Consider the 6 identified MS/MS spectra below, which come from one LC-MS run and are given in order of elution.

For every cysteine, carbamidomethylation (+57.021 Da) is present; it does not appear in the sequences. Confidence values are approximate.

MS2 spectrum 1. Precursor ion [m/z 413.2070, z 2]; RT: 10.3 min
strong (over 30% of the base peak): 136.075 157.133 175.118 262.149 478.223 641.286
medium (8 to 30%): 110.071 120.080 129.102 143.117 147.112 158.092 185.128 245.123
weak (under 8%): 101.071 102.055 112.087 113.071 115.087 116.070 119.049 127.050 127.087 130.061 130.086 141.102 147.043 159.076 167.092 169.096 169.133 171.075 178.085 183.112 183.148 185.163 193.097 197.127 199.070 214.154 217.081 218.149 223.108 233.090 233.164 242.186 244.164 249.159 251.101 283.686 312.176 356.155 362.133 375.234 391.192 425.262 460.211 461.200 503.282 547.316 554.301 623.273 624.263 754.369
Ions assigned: 175.118 is y1, 262.149 is y2, 391.192 is y3, 478.223 is y4, 641.286 is y5, 754.369 is y6, 185.128 is b2, 158.092 is y1-NH3, 245.123 is y2-NH3, 460.211 is y4-H2O, 461.200 is y4-NH3, 623.273 is y5-H2O, 624.263 is y5-NH3, 157.133 is a2, 199.070 is int. SE-H2O, 217.081 is int. SE, 223.108 is int. YS-CO, 233.090 is int. YS-H2O, 251.101 is int. YS, 102.055 is Imm-E, 112.087 is Imm-R-NH3, 136.075 is Imm-Y
Likeliest peptide: ALYSESR (prob. 99%)
PTMs: none | Backbone bonds with an ion: 6 of 6

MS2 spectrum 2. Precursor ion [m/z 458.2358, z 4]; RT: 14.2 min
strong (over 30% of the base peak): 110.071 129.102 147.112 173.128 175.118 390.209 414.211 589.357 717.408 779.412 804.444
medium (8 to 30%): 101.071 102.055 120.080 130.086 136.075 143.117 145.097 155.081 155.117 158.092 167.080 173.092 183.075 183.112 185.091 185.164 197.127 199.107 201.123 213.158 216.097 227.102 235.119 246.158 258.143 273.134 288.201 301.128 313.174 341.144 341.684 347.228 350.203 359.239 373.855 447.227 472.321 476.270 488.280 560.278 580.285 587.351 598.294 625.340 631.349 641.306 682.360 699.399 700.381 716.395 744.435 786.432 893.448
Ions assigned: 175.118 is y1, 246.158 is y2, 359.239 is y3, 488.280 is y4, 625.340 is y5, 313.174 is y5 2+, 682.360 is y6, 341.684 is y6 2+, 779.412 is y7, 390.209 is y7 2+, 893.448 is y8, 447.227 is y8 2+, 560.278 is y10 2+, 373.855 is y10 3+, 414.211 is b3, 598.294 is b5, 158.092 is y1-NH3, 580.285 is b5-H2O, 341.144 is int. PEN, 102.055 is Imm-E, 110.071 is Imm-H, 136.075 is Imm-Y
Likeliest peptide: LYHPSLPENPGHEIAR (prob. 99%)
PTMs: none | Backbone bonds with an ion: 11 of 15

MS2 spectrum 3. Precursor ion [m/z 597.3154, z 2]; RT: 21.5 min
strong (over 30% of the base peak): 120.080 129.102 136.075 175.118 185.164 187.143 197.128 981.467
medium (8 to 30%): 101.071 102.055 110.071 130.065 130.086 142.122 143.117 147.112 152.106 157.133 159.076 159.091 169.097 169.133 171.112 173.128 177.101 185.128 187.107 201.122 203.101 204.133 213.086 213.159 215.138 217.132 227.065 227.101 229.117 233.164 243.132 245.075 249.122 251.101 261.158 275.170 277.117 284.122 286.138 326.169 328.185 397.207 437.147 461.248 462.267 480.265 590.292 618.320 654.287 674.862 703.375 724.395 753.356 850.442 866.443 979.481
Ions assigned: 147.112 is y1, 204.133 is y2, 275.170 is y3, 461.248 is y4, 590.292 is y5, 703.375 is y6, 850.442 is y7, 979.481 is y8, 215.138 is b2, 129.102 is y1-H2O, 130.086 is y1-NH3, 187.107 is y2-NH3, 197.128 is b2-H2O, 326.169 is b3-H2O, 187.143 is a2, 102.055 is Imm-E, 120.080 is Imm-F, 159.091 is Imm-W
Likeliest peptide: LTEFLEWAGK (prob. 90%)
PTMs: none | Backbone bonds with an ion: 8 of 9

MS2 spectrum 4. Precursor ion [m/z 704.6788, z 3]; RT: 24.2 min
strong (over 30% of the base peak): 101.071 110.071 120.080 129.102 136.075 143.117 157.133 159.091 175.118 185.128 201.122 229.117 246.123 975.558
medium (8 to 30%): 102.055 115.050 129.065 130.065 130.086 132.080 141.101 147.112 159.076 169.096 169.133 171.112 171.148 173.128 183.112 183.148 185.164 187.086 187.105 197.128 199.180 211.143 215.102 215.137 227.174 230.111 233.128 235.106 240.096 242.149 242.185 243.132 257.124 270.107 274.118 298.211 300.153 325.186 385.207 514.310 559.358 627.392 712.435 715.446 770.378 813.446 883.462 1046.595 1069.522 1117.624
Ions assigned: 147.112 is y1, 770.378 is y8, 883.462 is y9, 1069.522 is y11, 274.118 is b2, 129.102 is y1-H2O, 130.086 is y1-NH3, 201.122 is y2-NH3, 246.123 is a2, 300.153 is int. ELG, 101.071 is Imm-Q, 102.055 is Imm-E, 110.071 is Imm-H, 159.091 is Imm-W
Likeliest peptide: SWQQLASELGEITGHEAGAK (prob. 90%)
PTMs: none | Backbone bonds with an ion: 5 of 19

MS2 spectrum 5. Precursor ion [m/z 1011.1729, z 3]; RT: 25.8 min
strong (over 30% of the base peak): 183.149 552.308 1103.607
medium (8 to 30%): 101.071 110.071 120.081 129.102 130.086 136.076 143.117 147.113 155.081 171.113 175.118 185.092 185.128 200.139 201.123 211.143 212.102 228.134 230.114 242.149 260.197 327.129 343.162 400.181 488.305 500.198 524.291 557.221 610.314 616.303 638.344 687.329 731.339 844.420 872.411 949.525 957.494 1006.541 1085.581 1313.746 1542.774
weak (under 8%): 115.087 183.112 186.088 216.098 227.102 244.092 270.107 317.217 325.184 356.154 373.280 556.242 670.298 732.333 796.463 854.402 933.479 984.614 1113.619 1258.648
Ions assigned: 147.113 is y1, 260.197 is y2, 373.280 is y3, 488.305 is y4, 949.525 is y8, 1103.607 is y10, 552.308 is y10 2+, 1313.746 is y12, 230.114 is b2, 687.329 is b7, 872.411 is b9, 129.102 is y1-H2O, 130.086 is y1-NH3, 212.102 is b2-H2O, 500.198 is b5-NH3, 557.221 is b6-NH3, 670.298 is b7-NH3, 854.402 is b9-H2O, 101.071 is a1, 844.420 is a9, 143.117 is int. GL-CO, 155.081 is int. PG, 171.113 is int. GL, 183.149 is int. PI-CO, 186.088 is int. GQ, 211.143 is int. PI, 216.098 is int. QS, 228.134 is int. GLG, 242.149 is int. AGL, 244.092 is int. DAG, 270.107 is int. GDP, 327.129 is int. GGDP, 343.162 is int. IGGD, 356.154 is int. PGSN, 616.303 is int. PGSNFI, 120.081 is Imm-F
Likeliest peptide: QTTDAGLGQSTCVGIGGDPIPGSNFIDILK (prob. 90%)
PTMs: only the fixed ones | Backbone bonds with an ion: 10 of 29

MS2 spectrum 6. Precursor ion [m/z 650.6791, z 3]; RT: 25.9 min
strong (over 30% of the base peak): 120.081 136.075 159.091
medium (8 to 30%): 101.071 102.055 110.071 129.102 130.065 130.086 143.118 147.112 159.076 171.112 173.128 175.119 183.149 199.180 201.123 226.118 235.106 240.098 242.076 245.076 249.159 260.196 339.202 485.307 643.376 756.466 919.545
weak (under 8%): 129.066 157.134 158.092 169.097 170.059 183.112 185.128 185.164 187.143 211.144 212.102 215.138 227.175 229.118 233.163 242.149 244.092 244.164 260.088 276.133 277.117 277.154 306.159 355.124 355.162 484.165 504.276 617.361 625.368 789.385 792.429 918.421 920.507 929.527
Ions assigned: 147.112 is y1, 260.196 is y2, 485.307 is y4, 643.376 is y6, 756.466 is y7, 918.421 is b8, 129.102 is y1-H2O, 130.086 is y1-NH3, 625.368 is y6-H2O, 240.098 is b2-H2O, 355.124 is b3-H2O, 484.165 is b4-H2O, 102.055 is a1, 143.118 is int. LG-CO, 159.076 is int. GT, 171.112 is int. LG, 226.118 is int. PQ, 242.149 is int. QL, 244.092 is int. QD, 245.076 is int. DE, 249.159 is int. LY-CO, 277.154 is int. LY, 339.202 is int. PQL, 101.071 is Imm-Q, 120.081 is Imm-F, 136.075 is Imm-Y
Likeliest peptide: EQDEIVGFLYLGTPQLK (prob. 90%)
PTMs: none | Backbone bonds with an ion: 6 of 16

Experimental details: The protein sample was treated with trypsin for digestion. Mass spectrometer: Q Exactive HF. Fragmentation method: HCD.